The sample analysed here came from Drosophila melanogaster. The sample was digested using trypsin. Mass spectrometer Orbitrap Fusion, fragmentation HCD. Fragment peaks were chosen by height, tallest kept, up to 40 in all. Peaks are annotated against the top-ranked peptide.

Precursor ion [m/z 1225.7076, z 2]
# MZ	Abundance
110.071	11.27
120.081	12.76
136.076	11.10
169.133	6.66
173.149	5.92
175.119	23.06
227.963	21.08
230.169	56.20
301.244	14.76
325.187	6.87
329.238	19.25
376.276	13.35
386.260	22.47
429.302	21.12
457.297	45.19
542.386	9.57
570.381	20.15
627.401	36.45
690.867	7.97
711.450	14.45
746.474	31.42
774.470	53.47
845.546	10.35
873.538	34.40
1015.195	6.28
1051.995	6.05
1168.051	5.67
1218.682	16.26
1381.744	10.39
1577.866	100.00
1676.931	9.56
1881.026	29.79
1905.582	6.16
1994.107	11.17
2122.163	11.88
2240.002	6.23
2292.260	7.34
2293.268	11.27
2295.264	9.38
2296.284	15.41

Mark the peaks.
y14+ (1577.866), cleaved tag (230.169), b6+ (774.470), b3+ (457.297), b5+ (627.401), b7+ (873.538), a6+ (746.474), y17+ (1881.026), y1+ (175.119), b2+ (386.260), a3+ (429.302), b4+ (570.381), b1+ (329.238), y11+ (1218.682), a1+ (301.244), y6+ (711.450), Imm-F (120.081), y20+ (2122.163), y18+ (1994.107), Imm-Y (136.076), y12+ (1381.744), a7+ (845.546), a4+ (542.386), y15+ (1676.931), int(PVQ) (325.187)

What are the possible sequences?
(tmt)-VGAIGFVPVYGSSLYPVQVLR
Reliability: 99%

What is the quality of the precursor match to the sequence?
The calculated m/z is 1225.7041, so the error is +2.9 ppm.

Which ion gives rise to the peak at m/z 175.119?
Ion y1+ is the peak at m/z 175.119: the last residue (R), charge 1+.

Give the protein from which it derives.
Very long-chain fatty acid transport protein (Fatp3, Q8SXR7), residues 445 to 465.